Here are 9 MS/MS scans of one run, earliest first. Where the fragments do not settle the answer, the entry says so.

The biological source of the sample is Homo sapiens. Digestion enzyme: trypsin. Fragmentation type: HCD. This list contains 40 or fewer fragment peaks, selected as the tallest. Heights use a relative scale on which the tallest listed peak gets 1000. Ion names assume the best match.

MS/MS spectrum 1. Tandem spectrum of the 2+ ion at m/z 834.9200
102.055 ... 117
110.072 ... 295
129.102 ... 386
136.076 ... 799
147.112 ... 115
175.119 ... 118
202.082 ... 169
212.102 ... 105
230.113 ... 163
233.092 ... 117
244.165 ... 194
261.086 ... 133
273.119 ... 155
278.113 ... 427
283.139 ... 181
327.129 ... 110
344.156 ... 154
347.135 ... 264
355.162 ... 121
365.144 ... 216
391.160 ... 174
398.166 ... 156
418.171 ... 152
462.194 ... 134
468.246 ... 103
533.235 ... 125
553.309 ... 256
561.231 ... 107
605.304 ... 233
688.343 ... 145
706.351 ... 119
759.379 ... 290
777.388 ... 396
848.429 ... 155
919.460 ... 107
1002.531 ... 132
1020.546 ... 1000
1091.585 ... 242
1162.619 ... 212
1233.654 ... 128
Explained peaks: 1020.546: y10 | 136.076: Imm-Y | 278.113: b2 | 129.102: y1-H2O | 110.072: Imm-H | 347.135: b3-H2O | 553.309: y5 | 1091.585: y11 | 605.304: PGEALH internal | 365.144: b3 | 1162.619: y12 | 244.165: y2 | 202.082: NS internal | 230.113: SAA internal | 273.119: NSA internal | 344.156: NSAA internal | 418.171: b4-H2O | 261.086: b2-NH3 | 1002.531: y10-H2O | 1233.654: y13 | 355.162: APGE internal | 102.055: Imm-E | 147.112: y1 | 561.231: b6-NH3 | 212.102: SAA-H2O internal | 468.246: PGEAL internal
Candidate: YNSAAAAPGEALHTAPK
ID confidence: 99%
Modifications: none | Cleavages seen: 9 of 16 | Source protein: Iroquois-class homeodomain protein IRX-2 (IRX2, Q9BZI1) | Measured neutral mass: 1667.825 Da

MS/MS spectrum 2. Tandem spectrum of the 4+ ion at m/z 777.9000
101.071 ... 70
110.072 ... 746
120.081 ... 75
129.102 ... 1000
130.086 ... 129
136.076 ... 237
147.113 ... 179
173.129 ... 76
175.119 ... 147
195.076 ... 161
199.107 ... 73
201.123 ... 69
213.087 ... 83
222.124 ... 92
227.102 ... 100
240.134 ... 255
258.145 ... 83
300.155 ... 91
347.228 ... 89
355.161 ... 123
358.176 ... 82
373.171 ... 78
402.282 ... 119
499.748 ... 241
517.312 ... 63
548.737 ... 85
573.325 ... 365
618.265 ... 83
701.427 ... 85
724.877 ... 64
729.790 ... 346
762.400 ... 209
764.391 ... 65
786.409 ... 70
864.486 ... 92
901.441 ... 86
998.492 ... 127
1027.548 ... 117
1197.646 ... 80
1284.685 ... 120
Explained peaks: 129.102: y1-H2O | 110.072: Imm-H | 573.325: y5 | 240.134: b2-H2O | 136.076: Imm-Y | 147.113: y1 | 130.086: y1-NH3 | 355.161: b3-H2O | 1284.685: y11 | 1027.548: y8 | 227.102: PE internal | 864.486: y7 | 300.155: DLA internal | 347.228: y3 | 701.427: y6 | 258.145: b2 | 1197.646: y10 | 373.171: b3 | 173.129: SL-CO internal | 199.107: PE-CO internal | 101.071: Imm-Q | 201.123: SL internal
Candidate: EKDLAVHQTGHN[+0.9840]SGVIHSGIYYKPESLK
ID confidence: 50%
Other candidates: EKDLAVHQ[+0.9840]TGHNSGVIHSGIYYKPESLK (30%); EKDLAVHQTGHNSGVIHSGIYYKPESLK with an M+1 precursor (5%)
Source protein: L-2-hydroxyglutarate dehydrogenase, mitochondrial (L2HGDH, Q9H9P8) | Measured neutral mass: 3107.571 Da

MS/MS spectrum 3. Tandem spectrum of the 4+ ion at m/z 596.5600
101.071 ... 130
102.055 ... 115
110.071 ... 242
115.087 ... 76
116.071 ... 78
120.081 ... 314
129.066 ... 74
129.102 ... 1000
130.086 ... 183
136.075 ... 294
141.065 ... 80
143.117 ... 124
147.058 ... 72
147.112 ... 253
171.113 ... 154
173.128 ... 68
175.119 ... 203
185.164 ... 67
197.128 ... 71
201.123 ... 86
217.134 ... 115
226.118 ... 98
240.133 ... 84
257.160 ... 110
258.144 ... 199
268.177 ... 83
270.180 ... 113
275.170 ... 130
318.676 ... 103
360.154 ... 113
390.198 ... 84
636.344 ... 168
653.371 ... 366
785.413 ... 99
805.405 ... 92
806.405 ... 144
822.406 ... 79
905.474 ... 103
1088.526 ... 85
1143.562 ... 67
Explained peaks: 129.102: y1-H2O | 653.371: b6 | 120.081: Imm-F | 147.112: y1 | 258.144: y2-NH3 | 130.086: y1-NH3 | 275.170: y2 | 101.071: Imm-Q | 102.055: Imm-E | 360.154: DPF internal | 257.160: y2-H2O | 318.676: b6-NH3^2 | 785.413: y7 | 390.198: y3 | 268.177: b2-NH3 | 1143.562: y10
Candidate: KRPVGDPFDVKTEQGPQIDQK with an M+1 precursor
ID confidence: 55%
Other candidates: KRPVGDPFDVKTEQ[+0.9840]GPQIDQK (30%)
The 1 Da shift has two readings: isotope or deamidation.
Source protein: Retinaldehyde dehydrogenase 3 (ALDH1A3, P47895) | Measured neutral mass: 2382.211 Da (M+1 peak)

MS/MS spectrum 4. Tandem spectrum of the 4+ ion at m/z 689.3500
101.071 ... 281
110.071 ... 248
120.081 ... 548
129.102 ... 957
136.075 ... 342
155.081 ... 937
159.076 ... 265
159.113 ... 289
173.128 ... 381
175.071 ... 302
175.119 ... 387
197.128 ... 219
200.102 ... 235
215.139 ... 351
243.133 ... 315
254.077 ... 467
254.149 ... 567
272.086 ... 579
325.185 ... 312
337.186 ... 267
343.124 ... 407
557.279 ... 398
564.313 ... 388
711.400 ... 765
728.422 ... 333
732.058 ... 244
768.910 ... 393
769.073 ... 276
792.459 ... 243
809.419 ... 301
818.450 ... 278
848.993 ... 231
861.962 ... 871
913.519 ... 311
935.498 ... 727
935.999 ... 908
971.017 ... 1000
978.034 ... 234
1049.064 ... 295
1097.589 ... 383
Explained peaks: 971.017: y18^2 | 155.081: PG internal | 935.999: y17^2 isotope | 861.962: y16^2 | 711.400: y13^2 | 935.498: y17^2 | 272.086: b3-H2O | 254.149: PGV internal | 120.081: Imm-F | 343.124: b4-H2O | 768.910: y14^2 | 175.119: y1 | 1097.589: y21^2 | 215.139: TI internal | 325.185: PGVA internal | 175.071: a2 | 809.419: y8 | 1049.064: y20^2 | 818.450: y15^2 | 159.076: SA internal | 732.058: y21^3 | 197.128: TI-H2O internal
Candidate: DSSAAQ[+0.9840]PGVAFSVDNTIKRPNPAPGTR
ID confidence: 70%
Other candidates: DSSAAQPGVAFSVDNTIKRPNPAPGTR with an M+1 precursor (20%)
The 1 Da shift has two readings: isotope or deamidation.
Source protein: Leucine-rich repeat protein SHOC-2 (SHOC2, Q9UQ13) | Measured neutral mass: 2753.371 Da

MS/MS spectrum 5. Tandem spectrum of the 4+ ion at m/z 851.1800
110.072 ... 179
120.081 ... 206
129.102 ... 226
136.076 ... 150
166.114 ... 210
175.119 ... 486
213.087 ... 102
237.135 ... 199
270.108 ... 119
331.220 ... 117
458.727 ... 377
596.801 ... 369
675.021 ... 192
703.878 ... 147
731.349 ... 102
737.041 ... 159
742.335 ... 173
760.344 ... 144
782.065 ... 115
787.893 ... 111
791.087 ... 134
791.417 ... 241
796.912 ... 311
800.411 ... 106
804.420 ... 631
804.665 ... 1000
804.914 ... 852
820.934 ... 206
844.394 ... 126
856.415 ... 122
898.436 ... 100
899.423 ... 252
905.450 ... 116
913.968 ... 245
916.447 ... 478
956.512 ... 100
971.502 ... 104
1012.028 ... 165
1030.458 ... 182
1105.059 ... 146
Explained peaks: 175.119: y1 | 916.447: y7 | 458.727: y7^2 | 596.801: y9^2 | 796.912: b14^2 | 899.423: y7-NH3 | 913.968: b16^2 | 791.417: y20^3 isotope | 166.114: y2^2 | 120.081: Imm-F | 1030.458: b9 | 110.072: Imm-H | 742.335: PTEEER internal | 737.041: b20^3 | 136.076: Imm-Y | 1105.059: b20^2 | 791.087: y20^3 | 856.415: y14^2 | 270.108: GPD internal | 331.220: y2 | 905.450: b16-NH3^2 | 787.893: y13^2 | 213.087: PD internal | 731.349: y12^2 | 898.436: y7-H2O
Candidate: ADFREPNAEVPRPIPHIGPDYIPTEEERR with an M+1 precursor
ID confidence: 90%
Modifications: none | Cleavages seen: 9 of 28 | Source protein: OCIA domain-containing protein 1 (OCIAD1, Q9NX40) | Measured neutral mass: 3400.691 Da (M+1 peak)

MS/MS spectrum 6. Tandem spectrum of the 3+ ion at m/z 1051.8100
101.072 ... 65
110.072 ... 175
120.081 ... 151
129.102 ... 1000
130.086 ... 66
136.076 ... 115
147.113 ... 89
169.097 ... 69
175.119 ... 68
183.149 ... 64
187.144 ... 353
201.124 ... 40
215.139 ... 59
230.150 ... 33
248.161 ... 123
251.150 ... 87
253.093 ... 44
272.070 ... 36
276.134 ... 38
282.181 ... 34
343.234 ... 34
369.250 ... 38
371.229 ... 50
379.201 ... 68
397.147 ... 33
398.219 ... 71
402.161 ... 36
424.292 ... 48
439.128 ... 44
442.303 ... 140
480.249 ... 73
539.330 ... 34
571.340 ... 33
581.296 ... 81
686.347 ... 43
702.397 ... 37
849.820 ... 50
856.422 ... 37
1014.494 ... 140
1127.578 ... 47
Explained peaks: 129.102: y1-H2O | 187.144: a2 | 110.072: Imm-H | 120.081: Imm-F | 442.303: b4 | 1014.494: y9 | 248.161: y2 | 136.076: Imm-Y | 147.113: y1 | 581.296: y5 | 480.249: y4 | 379.201: y3 | 130.086: y1-NH3 | 101.072: Imm-Q | 215.139: b2 | 424.292: b4-H2O | 1127.578: y10 | 253.093: HD internal | 439.128: C[+57.0215]YD internal | 276.134: FQ internal | 856.422: y7 | 343.234: b3 | 230.150: y2-H2O | 397.147: DGSH internal | 571.340: b5
Candidate: TIKVEC[+57.0215]YDYDNDGSHDLIGTFQTTMTK with an M+1 precursor
ID confidence: 70%
Other candidates: TIKVEC[+57.0215]YDYDN[+0.9840]DGSHDLIGTFQTTMTK (20%)
The 1 Da shift has two readings: isotope or deamidation.
Source protein: Copine-3 (CPNE3, O75131) | Measured neutral mass: 3152.408 Da (M+1 peak)

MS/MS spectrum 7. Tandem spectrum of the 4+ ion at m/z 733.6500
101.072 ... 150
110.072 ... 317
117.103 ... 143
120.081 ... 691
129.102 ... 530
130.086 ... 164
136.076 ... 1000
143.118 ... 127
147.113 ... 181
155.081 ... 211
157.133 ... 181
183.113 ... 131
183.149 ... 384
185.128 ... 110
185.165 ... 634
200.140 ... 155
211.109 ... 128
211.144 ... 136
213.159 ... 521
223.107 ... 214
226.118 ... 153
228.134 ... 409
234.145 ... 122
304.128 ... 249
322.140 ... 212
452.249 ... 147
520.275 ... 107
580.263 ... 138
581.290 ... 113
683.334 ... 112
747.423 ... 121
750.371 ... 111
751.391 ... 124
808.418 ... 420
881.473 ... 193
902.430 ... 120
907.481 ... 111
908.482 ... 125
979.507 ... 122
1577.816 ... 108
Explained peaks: 136.076: Imm-Y | 120.081: Imm-F | 185.165: a2 | 129.102: y1-H2O | 213.159: b2 | 228.134: VQ internal | 183.149: PL-CO internal | 110.072: Imm-H | 304.128: SYA-H2O internal | 322.140: SYA internal | 147.113: y1 | 157.133: AI-CO internal | 130.086: y1-NH3 | 200.140: VQ-CO internal | 101.072: Imm-Q | 211.144: PL internal | 979.507: y18^2 | 683.334: y6 | 185.128: AI internal | 1577.816: y14 | 520.275: y5
Candidate: VLVQVSYAIGVSHPLSISIFHYGTSQK with an M+1 precursor
ID confidence: 60%
Other candidates: none of these (40%)
Measured neutral mass: 2930.571 Da (M+1 peak)

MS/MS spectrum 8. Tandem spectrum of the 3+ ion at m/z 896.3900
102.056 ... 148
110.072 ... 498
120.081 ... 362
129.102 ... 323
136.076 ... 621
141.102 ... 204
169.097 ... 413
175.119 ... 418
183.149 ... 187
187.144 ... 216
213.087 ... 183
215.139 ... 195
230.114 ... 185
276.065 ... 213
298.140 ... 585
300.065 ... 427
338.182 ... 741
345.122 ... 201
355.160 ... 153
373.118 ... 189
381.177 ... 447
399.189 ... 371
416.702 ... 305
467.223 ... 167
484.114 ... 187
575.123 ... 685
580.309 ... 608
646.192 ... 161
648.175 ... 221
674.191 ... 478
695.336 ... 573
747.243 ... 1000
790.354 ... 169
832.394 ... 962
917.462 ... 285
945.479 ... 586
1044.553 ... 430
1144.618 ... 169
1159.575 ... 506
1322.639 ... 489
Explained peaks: 832.394: y6 | 338.182: y2 | 136.076: Imm-Y | 580.309: y4 | 945.479: y7 | 298.140: PAE internal | 695.336: y5 | 1159.575: y9 | 110.072: Imm-H | 1322.639: y10 | 1044.553: y8 | 175.119: y1 | 169.097: PA internal | 399.189: PAET internal | 416.702: y6^2 | 917.462: y15^2 | 187.144: TL-CO internal | 276.065: C[+57.0215]D internal | 141.102: PA-CO internal | 215.139: TL internal | 467.223: y3 | 102.056: Imm-E
Candidate: [+43.0058]-M[+15.9949]EC[+57.0215]C[+57.0215]DVPAETLYDVLHDIEYR
ID confidence: 99%
Modifications: carbamylation on the N-terminus, oxidation on M1, carbamidomethylation on C3 and carbamidomethylation on C4 | Cleavages seen: 11 of 20 | Source protein: START domain-containing protein 10 (STARD10, Q9Y365) | Measured neutral mass: 2686.148 Da

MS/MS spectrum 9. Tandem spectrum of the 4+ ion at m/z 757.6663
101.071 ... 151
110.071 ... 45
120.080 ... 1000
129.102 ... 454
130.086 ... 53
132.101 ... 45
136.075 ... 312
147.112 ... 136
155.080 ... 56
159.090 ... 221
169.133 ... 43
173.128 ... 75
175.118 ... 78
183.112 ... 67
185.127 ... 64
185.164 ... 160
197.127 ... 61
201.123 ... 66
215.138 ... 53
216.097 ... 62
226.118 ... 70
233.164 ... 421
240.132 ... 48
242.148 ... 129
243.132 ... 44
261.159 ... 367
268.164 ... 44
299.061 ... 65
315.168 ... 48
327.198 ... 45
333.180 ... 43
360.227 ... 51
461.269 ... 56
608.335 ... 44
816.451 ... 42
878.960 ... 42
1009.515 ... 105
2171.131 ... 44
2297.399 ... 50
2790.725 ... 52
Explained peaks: 120.080: Imm-F | 129.102: y1-H2O | 233.164: a2 | 261.159: b2 | 136.075: Imm-Y | 159.090: Imm-W | 101.071: Imm-Q | 147.112: y1 | 242.148: LQ internal | 1009.515: y8 | 173.128: LS-CO internal | 183.112: LS-H2O internal | 201.123: LS internal | 216.097: SQ internal | 461.269: y4 | 155.080: PG internal | 130.086: y1-NH3 | 360.227: b3 | 315.168: y3-H2O | 608.335: y5 | 268.164: PGI internal | 333.180: y3
Candidate: FLVLNYKDKFEPGILQLSQWFKEGK
ID confidence: 90%
Modifications: none | Cleavages seen: 7 of 24 | Source protein: Prostaglandin reductase 2 (PTGR2, Q8N8N7) | Measured neutral mass: 3026.636 Da